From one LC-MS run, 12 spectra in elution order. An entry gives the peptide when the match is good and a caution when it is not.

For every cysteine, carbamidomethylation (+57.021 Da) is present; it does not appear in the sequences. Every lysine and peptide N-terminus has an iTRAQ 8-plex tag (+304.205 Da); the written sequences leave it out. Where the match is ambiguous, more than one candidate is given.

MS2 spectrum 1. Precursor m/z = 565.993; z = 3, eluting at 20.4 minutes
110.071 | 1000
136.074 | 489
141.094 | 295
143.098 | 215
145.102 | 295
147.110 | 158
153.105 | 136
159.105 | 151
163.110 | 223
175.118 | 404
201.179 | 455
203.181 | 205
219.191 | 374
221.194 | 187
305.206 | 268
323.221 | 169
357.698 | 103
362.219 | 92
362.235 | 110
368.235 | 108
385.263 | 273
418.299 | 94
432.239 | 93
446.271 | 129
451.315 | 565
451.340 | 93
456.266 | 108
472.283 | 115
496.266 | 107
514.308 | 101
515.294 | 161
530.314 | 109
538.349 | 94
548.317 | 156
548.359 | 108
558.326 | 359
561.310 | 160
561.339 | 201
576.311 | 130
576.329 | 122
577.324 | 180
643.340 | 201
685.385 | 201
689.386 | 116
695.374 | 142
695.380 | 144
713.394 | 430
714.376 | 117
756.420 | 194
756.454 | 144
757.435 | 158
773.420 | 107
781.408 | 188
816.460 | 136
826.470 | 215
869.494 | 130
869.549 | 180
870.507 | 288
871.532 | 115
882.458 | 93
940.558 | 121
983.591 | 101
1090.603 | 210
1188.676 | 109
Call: PSSHLLLEEPIR picked at isotope +1
Confidence: confident
Ions assigned: 110.071 is imm. H; 175.118 is y1; 368.235 is y3-NH3; 385.263 is y3; 514.308 is y4; 558.326 is b3-H2O; 576.329 is b3; 643.340 is y5; 695.380 is b4-H2O; 713.394 is b4; 756.420 is y6; 826.470 is b5; 869.494 is y7; 1188.676 is y10-H2O

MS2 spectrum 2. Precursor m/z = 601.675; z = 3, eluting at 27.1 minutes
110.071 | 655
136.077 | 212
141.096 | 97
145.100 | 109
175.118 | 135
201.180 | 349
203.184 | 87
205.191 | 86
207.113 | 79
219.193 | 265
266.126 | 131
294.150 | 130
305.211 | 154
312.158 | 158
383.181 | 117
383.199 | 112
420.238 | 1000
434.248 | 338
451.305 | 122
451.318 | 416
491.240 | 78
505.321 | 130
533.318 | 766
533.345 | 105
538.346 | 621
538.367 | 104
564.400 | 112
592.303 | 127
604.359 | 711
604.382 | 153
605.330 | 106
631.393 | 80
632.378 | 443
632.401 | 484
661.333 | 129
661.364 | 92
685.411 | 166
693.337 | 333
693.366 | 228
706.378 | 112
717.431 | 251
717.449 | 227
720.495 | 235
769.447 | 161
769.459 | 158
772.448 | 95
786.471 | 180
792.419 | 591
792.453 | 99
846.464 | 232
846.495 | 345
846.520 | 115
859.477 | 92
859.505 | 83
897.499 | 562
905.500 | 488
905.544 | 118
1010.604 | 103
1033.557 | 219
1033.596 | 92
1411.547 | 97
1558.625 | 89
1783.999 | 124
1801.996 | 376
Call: DIVHQIVTSAASTR picked at isotope +1
Confidence: confident
Ions assigned: 110.071 is imm. H; 175.118 is y1; 305.211 is whole tag; 420.238 is b1; 505.321 is a2; 533.318 is b2; 592.303 is y6; 769.447 is b4; 792.419 is y8; 897.499 is b5; 905.500 is y9; 1010.604 is b6; 1033.557 is y10; 1801.996 is precursor

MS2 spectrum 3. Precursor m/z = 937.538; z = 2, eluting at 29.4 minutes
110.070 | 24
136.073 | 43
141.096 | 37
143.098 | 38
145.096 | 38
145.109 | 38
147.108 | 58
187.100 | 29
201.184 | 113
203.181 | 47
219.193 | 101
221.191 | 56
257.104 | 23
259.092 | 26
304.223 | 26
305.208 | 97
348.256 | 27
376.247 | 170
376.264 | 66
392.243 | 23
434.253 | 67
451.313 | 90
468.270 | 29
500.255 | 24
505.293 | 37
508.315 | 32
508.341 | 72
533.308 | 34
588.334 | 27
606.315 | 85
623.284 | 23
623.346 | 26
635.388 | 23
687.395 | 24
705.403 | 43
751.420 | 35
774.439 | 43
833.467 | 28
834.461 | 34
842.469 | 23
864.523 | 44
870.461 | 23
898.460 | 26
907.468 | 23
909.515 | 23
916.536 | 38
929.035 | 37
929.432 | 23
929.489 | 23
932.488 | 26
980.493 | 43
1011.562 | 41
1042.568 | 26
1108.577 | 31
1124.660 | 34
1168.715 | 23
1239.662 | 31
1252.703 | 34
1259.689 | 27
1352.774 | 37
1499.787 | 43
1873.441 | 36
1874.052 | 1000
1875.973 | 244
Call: EATVQYLELAK picked at isotope +1
Confidence: doubtful
Alternatives: EATVQ[+0.9840]YLELAK (doubtful)
Deamidation and a 13C precursor both add about 1 Da.
Ions assigned, taking the likeliest candidate: 136.073 is imm. Y; 434.253 is b1; 451.313 is y1; 505.293 is b2; 588.334 is b3-H2O; 687.395 is b4-H2O; 705.403 is b4; 833.467 is b5

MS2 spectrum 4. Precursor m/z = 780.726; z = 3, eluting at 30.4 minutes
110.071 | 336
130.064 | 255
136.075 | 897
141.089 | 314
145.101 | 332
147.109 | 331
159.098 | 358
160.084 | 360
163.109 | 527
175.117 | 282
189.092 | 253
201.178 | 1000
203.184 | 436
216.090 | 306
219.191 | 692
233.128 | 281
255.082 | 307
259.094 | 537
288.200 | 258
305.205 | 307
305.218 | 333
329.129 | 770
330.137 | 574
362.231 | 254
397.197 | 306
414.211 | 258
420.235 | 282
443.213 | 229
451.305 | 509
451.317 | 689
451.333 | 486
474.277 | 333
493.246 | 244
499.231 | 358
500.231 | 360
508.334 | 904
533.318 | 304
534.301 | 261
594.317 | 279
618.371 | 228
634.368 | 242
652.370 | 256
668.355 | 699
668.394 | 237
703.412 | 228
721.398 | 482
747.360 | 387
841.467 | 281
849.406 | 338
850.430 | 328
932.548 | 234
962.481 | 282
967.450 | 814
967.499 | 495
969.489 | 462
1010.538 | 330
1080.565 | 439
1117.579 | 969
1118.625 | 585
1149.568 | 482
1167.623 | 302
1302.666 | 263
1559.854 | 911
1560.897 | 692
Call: DLTSMDLSYN[+0.9840]NLCGK
Confidence: tentative
Alternatives: DLTSMDLSYNN[+0.9840]LCGK (doubtful); DLTSMDLSYNNLCGK picked at isotope +1 (doubtful)
Ions assigned, taking the likeliest candidate: 136.075 is imm. Y; 420.235 is b1; 451.317 is y1; 508.334 is y2; 533.318 is b2; 634.368 is b3; 668.355 is y3; 721.398 is b4; 967.450 is b6; 1010.538 is y6; 1080.565 is b7; 1149.568 is b8-H2O

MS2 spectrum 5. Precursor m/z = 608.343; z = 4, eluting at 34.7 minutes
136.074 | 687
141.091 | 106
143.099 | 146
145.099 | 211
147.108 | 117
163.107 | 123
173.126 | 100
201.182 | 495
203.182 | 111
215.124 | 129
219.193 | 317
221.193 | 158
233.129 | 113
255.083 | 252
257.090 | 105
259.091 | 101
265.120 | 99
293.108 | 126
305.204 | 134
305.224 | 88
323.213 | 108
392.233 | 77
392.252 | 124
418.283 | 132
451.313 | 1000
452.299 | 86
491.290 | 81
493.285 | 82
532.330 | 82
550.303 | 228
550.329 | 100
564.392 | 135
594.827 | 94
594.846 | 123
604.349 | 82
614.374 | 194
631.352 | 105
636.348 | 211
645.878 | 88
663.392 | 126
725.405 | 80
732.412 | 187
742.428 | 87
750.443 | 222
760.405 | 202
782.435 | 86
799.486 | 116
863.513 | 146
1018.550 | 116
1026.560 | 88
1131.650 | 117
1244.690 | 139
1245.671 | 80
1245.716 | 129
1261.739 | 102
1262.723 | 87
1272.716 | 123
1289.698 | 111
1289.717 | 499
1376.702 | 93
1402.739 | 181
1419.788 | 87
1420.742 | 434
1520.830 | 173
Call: SMRPLELGTM[+15.9949]VIGQ[-17.0265]YK
Confidence: leaning
Ions assigned: 136.074 is imm. Y; 392.252 is b1; 451.313 is y1; 594.846 is b8²⁺; 614.374 is y2; 636.348 is b9-H2O²⁺; 725.405 is y3; 782.435 is y4; 1018.550 is b6; 1131.650 is b7; 1272.716 is b9-NH3; 1289.717 is b9

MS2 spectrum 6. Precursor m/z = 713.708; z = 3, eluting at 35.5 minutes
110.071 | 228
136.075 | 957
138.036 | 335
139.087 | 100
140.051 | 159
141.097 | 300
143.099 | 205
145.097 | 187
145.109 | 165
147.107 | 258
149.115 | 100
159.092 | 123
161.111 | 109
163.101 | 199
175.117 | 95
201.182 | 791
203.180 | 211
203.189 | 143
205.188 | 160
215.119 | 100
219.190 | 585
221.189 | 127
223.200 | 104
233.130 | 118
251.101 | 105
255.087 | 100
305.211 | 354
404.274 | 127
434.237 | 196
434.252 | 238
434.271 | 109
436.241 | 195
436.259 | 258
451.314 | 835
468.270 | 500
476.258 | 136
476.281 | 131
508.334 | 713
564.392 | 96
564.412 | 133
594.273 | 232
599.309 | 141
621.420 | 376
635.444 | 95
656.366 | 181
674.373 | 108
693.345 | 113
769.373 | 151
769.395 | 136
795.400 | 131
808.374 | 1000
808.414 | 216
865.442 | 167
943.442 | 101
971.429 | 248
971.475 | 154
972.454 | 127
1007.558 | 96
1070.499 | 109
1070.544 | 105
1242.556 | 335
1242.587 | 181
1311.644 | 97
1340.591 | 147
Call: ECVDYVGN[+0.9840]YLLGK
Confidence: fairly confident
Ions assigned: 136.075 is imm. Y; 305.211 is whole tag; 434.252 is b1; 451.314 is y1; 508.334 is y2; 594.273 is b2; 621.420 is y3; 693.345 is b3; 808.374 is b4; 943.442 is a5; 971.429 is b5; 1070.499 is b6; 1242.556 is b8

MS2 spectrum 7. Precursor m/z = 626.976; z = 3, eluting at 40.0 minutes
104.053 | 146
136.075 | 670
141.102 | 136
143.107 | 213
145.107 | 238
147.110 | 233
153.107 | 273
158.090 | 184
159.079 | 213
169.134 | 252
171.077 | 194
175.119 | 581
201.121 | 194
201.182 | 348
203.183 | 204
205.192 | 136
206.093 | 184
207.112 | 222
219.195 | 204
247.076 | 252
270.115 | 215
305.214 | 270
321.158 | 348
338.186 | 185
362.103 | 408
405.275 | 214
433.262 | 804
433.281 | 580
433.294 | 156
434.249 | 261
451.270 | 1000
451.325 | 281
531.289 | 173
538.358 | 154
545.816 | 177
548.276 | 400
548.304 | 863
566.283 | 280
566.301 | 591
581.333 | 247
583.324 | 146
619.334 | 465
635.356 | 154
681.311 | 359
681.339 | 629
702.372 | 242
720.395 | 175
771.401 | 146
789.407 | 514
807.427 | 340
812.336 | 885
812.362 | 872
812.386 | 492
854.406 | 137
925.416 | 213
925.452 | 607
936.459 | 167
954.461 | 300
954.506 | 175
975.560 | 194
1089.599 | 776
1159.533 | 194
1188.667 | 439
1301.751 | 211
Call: QN[+0.9840]ATSFLMDDIYR
Confidence: fairly confident
Ions assigned: 104.053 is imm. M; 136.075 is imm. Y; 158.090 is y1-NH3; 175.119 is y1; 247.076 is int. MD; 305.214 is whole tag; 321.158 is y2-NH3; 338.186 is y2; 362.103 is int. MDD; 405.275 is a1; 433.262 is y3-H2O; 433.281 is b1; 434.249 is y3-NH3; 451.270 is y3; 548.276 is y4-H2O; 548.304 is b2; 566.301 is y4; 619.334 is b3; 681.311 is y5; 702.372 is b4-H2O; 720.395 is b4; 789.407 is b5-H2O; 807.427 is b5; 812.362 is y6; 925.452 is y7; 936.459 is b6-H2O; 954.506 is b6; 1159.533 is y9

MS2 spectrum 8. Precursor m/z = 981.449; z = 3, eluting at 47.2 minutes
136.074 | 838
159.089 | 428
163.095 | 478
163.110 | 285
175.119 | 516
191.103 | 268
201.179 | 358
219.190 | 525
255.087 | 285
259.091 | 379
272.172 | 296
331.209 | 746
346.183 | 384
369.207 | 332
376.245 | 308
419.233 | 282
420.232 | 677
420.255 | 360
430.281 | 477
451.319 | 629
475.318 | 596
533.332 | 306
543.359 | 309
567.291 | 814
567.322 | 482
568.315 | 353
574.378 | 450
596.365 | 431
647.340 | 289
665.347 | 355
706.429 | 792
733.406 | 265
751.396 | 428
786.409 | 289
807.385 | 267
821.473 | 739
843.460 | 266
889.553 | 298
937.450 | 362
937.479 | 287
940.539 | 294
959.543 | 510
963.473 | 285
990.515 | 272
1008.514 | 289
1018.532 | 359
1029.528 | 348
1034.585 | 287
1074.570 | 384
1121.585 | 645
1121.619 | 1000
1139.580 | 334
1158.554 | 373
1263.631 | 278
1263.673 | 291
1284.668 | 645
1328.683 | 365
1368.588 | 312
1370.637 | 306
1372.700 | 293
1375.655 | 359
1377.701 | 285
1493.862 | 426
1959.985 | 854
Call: DFPSWNDSDN[+0.9840]SSYSNVDYLVGVR picked at isotope +1
Confidence: fairly confident
Ions assigned: 136.074 is imm. Y; 159.089 is imm. W; 175.119 is y1; 331.209 is y3; 420.232 is b1; 430.281 is y4; 543.359 is y5; 706.429 is y6; 751.396 is b4; 937.479 is b5; 1121.585 is y10; 1284.668 is y11; 1368.588 is b9

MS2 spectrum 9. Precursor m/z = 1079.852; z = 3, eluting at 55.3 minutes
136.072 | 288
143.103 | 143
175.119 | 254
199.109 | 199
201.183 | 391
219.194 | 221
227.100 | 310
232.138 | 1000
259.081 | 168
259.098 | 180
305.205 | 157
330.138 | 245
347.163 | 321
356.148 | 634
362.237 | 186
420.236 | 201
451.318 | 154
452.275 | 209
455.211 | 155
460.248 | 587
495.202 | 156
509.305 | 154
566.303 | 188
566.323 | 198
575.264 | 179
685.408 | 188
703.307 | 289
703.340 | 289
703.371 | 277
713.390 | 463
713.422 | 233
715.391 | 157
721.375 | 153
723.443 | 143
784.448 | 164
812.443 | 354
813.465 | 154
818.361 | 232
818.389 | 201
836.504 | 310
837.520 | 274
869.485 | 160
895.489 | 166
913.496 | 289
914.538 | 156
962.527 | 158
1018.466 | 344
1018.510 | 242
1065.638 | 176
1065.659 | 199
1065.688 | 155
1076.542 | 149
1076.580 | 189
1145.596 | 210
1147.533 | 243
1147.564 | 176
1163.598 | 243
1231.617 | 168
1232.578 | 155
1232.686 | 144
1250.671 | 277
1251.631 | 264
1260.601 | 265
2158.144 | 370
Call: GFGFVTYSSPEEVNSAIESLDGADLN[+0.9840]GR picked at isotope +1
Confidence: leaning
Alternatives: GFGFVTYSSPEEVN[+0.9840]SAIESLDGADLN[+0.9840]GR (doubtful)
Deamidation and a 13C precursor both add about 1 Da.
Ions assigned, taking the likeliest candidate: 175.119 is y1; 232.138 is y2; 330.138 is y3-NH3; 347.163 is y3; 362.237 is b1; 455.211 is int. PEEV; 460.248 is y4; 509.305 is b2; 566.323 is b3; 703.340 is y7; 713.390 is b4; 818.361 is y8; 895.489 is b6-H2O; 913.496 is b6; 1018.466 is y10; 1076.580 is b7; 1145.596 is b8-H2O; 1147.533 is y11; 1163.598 is b8; 1260.601 is y12

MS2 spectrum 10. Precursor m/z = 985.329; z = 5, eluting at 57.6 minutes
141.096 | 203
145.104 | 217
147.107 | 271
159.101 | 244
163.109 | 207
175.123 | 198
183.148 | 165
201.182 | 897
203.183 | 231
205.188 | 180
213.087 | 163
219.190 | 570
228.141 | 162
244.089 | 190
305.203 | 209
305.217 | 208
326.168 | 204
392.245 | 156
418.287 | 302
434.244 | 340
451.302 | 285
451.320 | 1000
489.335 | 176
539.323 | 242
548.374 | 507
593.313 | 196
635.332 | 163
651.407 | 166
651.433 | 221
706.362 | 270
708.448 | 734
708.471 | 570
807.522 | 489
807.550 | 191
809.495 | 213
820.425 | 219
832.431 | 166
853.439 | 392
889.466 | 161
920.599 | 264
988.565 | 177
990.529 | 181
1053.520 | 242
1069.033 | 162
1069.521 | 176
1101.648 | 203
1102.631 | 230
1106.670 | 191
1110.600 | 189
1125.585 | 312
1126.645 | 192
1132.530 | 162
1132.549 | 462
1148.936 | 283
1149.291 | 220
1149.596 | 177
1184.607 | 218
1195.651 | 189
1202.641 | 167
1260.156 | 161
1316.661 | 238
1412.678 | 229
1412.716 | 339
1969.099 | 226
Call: ENSAFMSILDARPIESALPTLARPIMSLDQNEDAIVGSLK picked at isotope +1
Confidence: leaning
Alternatives: ENSAFMSILDARPIESALPTLARPIMSLDQN[+0.9840]EDAIVGSLK (doubtful)
Deamidation and a 13C precursor both add about 1 Da.
Ions assigned, taking the likeliest candidate: 451.320 is y1; 635.332 is b3; 651.433 is y3; 706.362 is b4; 708.448 is y4; 807.522 is y5; 820.425 is b12²⁺; 853.439 is b5; 920.599 is y6; 1069.033 is b17²⁺; 1106.670 is y8; 1110.600 is b28³⁺; 1125.585 is b18²⁺; 1148.936 is b29³⁺; 1184.607 is b8; 1412.716 is b10

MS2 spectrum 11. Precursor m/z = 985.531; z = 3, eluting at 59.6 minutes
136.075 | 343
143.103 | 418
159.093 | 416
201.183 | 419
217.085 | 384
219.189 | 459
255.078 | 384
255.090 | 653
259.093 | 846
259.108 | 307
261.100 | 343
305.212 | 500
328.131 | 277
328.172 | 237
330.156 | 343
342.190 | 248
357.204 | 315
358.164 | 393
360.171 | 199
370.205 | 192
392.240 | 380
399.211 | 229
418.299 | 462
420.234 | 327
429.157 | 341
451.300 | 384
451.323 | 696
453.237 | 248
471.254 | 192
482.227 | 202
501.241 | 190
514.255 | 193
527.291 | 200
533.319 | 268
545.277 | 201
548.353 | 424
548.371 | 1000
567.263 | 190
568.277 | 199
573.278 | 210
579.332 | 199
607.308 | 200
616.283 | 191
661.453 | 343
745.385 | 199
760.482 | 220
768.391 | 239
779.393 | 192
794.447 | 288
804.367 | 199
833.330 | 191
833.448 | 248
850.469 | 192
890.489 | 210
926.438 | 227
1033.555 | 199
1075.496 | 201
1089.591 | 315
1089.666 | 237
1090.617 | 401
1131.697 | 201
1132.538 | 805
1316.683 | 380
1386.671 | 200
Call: SPN[+0.9840]DIGADGIAFFIAAPDSQIPK picked at isotope +1
Confidence: doubtful
Ions assigned: 305.212 is whole tag; 392.240 is b1; 451.323 is y1; 548.371 is y2; 661.453 is y3; 1132.538 is b9; 1316.683 is b11

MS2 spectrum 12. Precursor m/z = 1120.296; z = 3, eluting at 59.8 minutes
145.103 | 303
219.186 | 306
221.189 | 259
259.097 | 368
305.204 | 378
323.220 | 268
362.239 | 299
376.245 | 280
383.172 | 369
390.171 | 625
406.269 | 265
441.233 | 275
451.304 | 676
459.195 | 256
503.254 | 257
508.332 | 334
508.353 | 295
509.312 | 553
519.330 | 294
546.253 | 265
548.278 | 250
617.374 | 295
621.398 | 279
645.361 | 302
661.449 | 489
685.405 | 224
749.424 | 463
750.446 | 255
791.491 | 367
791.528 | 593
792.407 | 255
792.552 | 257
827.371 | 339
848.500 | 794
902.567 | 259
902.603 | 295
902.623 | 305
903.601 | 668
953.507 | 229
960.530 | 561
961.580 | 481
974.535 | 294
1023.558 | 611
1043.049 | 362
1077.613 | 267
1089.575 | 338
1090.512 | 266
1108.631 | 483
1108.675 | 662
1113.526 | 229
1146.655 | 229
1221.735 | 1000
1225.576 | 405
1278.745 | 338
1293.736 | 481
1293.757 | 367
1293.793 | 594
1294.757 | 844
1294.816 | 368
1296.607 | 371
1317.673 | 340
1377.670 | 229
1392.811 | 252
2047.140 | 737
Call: TLTEVLFLGNNLDGCLPYEIGLLGK picked at isotope +1
Confidence: fairly confident
Ions assigned: 508.332 is y2; 749.424 is b4; 791.528 is y5; 848.500 is b5; 961.580 is b6; 974.535 is y15-H2O²⁺; 1108.675 is b7; 1221.735 is b8; 1278.745 is b9; 1293.757 is y9; 1294.757 is y9+i; 1392.811 is b10

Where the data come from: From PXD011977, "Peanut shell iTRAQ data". Source organism: Arachis hypogaea. Sample details: run type: fraction series; material: shell; extract: high-pH reversed-phase peptide fraction; itraq channels: mixed treatment conditions. The protein sample was treated with trypsin for digestion. Which instrument? TripleTOF 5600.